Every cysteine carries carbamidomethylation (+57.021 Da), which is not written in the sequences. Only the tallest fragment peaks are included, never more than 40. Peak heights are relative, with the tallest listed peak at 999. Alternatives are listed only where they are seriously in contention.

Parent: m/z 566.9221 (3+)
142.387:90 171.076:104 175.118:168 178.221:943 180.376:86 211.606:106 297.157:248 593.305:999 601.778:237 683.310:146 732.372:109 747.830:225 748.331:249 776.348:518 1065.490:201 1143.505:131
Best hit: FGEYHK(gg)DDPSSFR - very strong
Formula: C75H103N21O25 | Mass error: +0.6 ppm | Matched intensity: 66% | Cleavages seen: 7 of 12 | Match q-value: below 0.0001 | From protein: Protein transport protein Sec23A (SEC23A, Q15436) | Neutral mass: 1697.744 Da | Residues whose order the peaks leave open: K6-D8, P9-F12
Explained peaks:
y1+ 175.118
y5++ 297.157
y5+ 593.305
y9++ 601.778
y10++ 683.310
y11++ 747.830
y11++ iso1 748.331
y12++ 776.348
y8+ 1065.490

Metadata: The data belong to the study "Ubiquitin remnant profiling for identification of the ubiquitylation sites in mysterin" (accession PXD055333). This sample is of Homo sapiens origin. Sample conditions: strain: HEK293T; material: cells; genotype: mysterin RZ finger mutant (H4509A) overexpression; extract: K-ε-GG ubiquitin remnant peptide enrichment. Peptides were produced with trypsin as the protease. The fragmentation method was HCD, and the measurements were made on Orbitrap Fusion Lumos.